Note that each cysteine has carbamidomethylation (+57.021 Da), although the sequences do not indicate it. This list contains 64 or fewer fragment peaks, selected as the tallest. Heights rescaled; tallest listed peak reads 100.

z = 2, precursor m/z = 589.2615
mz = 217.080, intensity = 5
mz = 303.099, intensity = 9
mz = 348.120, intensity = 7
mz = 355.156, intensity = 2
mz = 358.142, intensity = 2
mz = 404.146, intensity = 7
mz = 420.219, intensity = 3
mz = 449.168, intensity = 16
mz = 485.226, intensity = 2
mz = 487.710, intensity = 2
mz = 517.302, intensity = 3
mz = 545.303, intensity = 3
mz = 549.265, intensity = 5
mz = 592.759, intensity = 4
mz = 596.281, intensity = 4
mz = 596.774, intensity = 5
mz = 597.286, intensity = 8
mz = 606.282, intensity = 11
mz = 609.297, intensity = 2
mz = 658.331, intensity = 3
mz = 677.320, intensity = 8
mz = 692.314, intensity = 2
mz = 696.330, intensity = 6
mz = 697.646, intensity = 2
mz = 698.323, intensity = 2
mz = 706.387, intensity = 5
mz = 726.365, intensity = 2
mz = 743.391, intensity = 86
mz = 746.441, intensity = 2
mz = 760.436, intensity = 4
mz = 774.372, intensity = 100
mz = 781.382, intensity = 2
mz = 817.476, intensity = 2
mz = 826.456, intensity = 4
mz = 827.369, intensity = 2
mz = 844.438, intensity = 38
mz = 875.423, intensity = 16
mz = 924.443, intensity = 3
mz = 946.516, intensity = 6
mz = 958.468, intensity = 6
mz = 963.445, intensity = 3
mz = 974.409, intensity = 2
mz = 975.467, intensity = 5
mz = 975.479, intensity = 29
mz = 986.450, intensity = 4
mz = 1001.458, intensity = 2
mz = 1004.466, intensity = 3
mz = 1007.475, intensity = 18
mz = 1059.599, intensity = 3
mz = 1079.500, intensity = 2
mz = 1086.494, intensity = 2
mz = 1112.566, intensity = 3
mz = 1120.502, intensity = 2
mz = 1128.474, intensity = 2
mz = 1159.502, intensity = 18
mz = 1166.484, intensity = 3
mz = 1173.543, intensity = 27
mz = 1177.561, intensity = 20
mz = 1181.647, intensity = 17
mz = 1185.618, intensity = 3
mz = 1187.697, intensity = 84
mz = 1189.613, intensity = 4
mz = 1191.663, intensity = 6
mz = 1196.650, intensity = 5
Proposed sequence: (ac)-METPAGESSAR
Probability correct: 99%
Alternative assignments: none
Modified residues: acetylation on the N-terminus
Backbone bonds with an ion: 7 of 10
Observed mass: 1176.508 Da
Residues whose order the peaks leave open: S8-R11
Annotated peaks:
mz = 217.080, intensity = 5, ann = unassigned
mz = 303.099, intensity = 9, ann = b2
mz = 348.120, intensity = 7, ann = unassigned
mz = 355.156, intensity = 2, ann = unassigned
mz = 358.142, intensity = 2, ann = unassigned
mz = 404.146, intensity = 7, ann = b3
mz = 420.219, intensity = 3, ann = y4
mz = 449.168, intensity = 16, ann = unassigned
mz = 485.226, intensity = 2, ann = unassigned
mz = 487.710, intensity = 2, ann = unassigned
mz = 517.302, intensity = 3, ann = unassigned
mz = 545.303, intensity = 3, ann = unassigned
mz = 549.265, intensity = 5, ann = y5
mz = 592.759, intensity = 4, ann = unassigned
mz = 596.281, intensity = 4, ann = unassigned
mz = 596.774, intensity = 5, ann = unassigned
mz = 597.286, intensity = 8, ann = unassigned
mz = 606.282, intensity = 11, ann = y6
mz = 609.297, intensity = 2, ann = unassigned
mz = 658.331, intensity = 3, ann = unassigned
mz = 677.320, intensity = 8, ann = y7
mz = 692.314, intensity = 2, ann = unassigned
mz = 696.330, intensity = 6, ann = unassigned
mz = 697.646, intensity = 2, ann = unassigned
mz = 698.323, intensity = 2, ann = unassigned
mz = 706.387, intensity = 5, ann = unassigned
mz = 726.365, intensity = 2, ann = unassigned
mz = 743.391, intensity = 86, ann = unassigned
mz = 746.441, intensity = 2, ann = unassigned
mz = 760.436, intensity = 4, ann = unassigned
mz = 774.372, intensity = 100, ann = y8
mz = 781.382, intensity = 2, ann = unassigned
mz = 817.476, intensity = 2, ann = unassigned
mz = 826.456, intensity = 4, ann = unassigned
mz = 827.369, intensity = 2, ann = unassigned
mz = 844.438, intensity = 38, ann = unassigned
mz = 875.423, intensity = 16, ann = y9
mz = 924.443, intensity = 3, ann = unassigned
mz = 946.516, intensity = 6, ann = unassigned
mz = 958.468, intensity = 6, ann = unassigned
mz = 963.445, intensity = 3, ann = unassigned
mz = 974.409, intensity = 2, ann = unassigned
mz = 975.467, intensity = 5, ann = unassigned
mz = 975.479, intensity = 29, ann = unassigned
mz = 986.450, intensity = 4, ann = y10-H2O
mz = 1001.458, intensity = 2, ann = unassigned
mz = 1004.466, intensity = 3, ann = y10
mz = 1007.475, intensity = 18, ann = unassigned
mz = 1059.599, intensity = 3, ann = unassigned
mz = 1079.500, intensity = 2, ann = unassigned
mz = 1086.494, intensity = 2, ann = unassigned
mz = 1112.566, intensity = 3, ann = unassigned
mz = 1120.502, intensity = 2, ann = unassigned
mz = 1128.474, intensity = 2, ann = unassigned
mz = 1159.502, intensity = 18, ann = unassigned
mz = 1166.484, intensity = 3, ann = unassigned
mz = 1173.543, intensity = 27, ann = unassigned
mz = 1177.561, intensity = 20, ann = unassigned
mz = 1181.647, intensity = 17, ann = unassigned
mz = 1185.618, intensity = 3, ann = unassigned
mz = 1187.697, intensity = 84, ann = unassigned
mz = 1189.613, intensity = 4, ann = unassigned
mz = 1191.663, intensity = 6, ann = unassigned
mz = 1196.650, intensity = 5, ann = unassigned

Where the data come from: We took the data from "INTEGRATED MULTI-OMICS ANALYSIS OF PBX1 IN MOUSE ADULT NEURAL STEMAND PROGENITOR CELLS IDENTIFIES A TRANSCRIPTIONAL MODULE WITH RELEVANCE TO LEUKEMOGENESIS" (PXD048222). Source organism: Mus musculus. The protease here was trypsin. Data acquired on timsTOF Pro 2. Multiply charged fragments may be listed at their singly charged m/z, since the data were charge-deconvoluted.